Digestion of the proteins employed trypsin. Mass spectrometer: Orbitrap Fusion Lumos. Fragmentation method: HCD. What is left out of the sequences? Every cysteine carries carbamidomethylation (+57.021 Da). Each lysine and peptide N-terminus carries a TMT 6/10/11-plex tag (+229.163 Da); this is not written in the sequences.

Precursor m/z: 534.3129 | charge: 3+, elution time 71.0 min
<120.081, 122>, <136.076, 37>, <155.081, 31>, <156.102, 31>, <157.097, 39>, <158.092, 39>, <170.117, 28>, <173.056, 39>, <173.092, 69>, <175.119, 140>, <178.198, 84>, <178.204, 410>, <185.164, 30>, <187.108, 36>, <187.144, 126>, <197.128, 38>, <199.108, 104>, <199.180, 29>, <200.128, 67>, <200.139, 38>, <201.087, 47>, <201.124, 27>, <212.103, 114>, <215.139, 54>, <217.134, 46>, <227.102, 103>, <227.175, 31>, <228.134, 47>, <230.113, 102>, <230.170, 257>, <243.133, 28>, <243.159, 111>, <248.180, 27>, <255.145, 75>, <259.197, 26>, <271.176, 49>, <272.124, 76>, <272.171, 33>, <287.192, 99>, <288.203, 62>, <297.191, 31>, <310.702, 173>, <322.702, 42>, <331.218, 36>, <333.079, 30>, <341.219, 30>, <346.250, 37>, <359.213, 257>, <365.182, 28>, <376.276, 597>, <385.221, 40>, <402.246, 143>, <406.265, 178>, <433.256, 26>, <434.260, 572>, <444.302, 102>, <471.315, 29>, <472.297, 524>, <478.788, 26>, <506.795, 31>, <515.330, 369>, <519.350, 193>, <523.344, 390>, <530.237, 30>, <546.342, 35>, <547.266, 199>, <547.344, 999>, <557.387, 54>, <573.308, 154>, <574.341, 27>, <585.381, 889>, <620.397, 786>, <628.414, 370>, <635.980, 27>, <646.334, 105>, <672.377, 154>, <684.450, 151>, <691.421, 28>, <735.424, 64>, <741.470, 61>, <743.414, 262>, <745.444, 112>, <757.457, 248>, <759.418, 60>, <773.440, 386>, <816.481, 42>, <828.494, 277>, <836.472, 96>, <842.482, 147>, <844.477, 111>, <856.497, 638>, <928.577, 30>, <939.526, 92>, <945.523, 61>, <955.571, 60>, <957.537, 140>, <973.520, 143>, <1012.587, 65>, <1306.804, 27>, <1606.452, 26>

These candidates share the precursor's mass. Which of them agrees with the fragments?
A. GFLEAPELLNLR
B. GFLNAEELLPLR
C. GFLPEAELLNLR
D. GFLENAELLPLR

GFLPEAELLNLR (C). For the b and y ions, the match counts are 11 for A, 5 for B, 14 for C and 5 for D.

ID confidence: 99%
Peak annotations: 120.081 imm. F, 158.092 y1-NH3, 175.119 y1, 230.170 cleaved tag, 259.197 a1, 271.176 y2-NH3, 287.192 b1, 288.203 y2, 341.219 internal LLN, 385.221 y3-NH3, 402.246 y3, 406.265 a2, 434.260 b2, 515.330 y4, 519.350 a3, 547.344 b3, 628.414 y5, 745.444 a5, 757.457 y6, 773.440 b5, 816.481 a6, 828.494 y7, 844.477 b6, 939.526 y8-H2O, 945.523 a7, 957.537 y8, 973.520 b7